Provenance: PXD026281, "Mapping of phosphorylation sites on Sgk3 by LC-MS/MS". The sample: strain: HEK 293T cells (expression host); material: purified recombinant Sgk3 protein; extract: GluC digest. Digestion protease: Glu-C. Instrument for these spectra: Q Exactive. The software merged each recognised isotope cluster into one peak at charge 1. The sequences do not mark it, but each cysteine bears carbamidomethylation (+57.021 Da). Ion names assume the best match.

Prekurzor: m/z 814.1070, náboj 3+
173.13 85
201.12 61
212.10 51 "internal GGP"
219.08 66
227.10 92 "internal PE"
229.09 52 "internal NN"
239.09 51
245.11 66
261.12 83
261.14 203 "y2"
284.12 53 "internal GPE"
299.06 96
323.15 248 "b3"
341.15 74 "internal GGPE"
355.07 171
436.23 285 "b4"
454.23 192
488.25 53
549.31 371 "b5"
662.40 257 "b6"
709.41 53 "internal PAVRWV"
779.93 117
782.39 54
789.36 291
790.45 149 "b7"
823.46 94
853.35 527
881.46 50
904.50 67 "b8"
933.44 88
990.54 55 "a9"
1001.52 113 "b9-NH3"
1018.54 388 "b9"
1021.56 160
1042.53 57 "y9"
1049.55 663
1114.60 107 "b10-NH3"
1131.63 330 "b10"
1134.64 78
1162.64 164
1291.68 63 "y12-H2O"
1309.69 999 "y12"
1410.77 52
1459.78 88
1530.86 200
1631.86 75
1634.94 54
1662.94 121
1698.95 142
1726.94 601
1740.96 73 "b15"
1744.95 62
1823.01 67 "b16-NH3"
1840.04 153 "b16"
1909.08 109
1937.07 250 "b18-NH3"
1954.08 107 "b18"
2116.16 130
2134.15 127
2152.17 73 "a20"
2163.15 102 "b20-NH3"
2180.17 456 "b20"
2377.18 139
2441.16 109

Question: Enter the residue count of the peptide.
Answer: 22 residues in total.

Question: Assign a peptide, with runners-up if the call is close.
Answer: ANHLLLQNNLPAVRWVGGPEIE [0.99]

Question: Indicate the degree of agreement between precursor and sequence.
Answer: -1.3 ppm, based on a calculated m/z of 814.1080.

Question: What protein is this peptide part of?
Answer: T-complex protein 1 subunit epsilon (CCT5, P48643), residues 310 to 331.

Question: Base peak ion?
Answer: The ion y12 gives the peak at m/z 1309.69; it corresponds to the last 12 residues (PAVRWVGGPEIE), charge 1+.

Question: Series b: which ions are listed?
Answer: b3, b4, b5, b6, b7, b8, b9, b10, b15, b16, b18 and b20.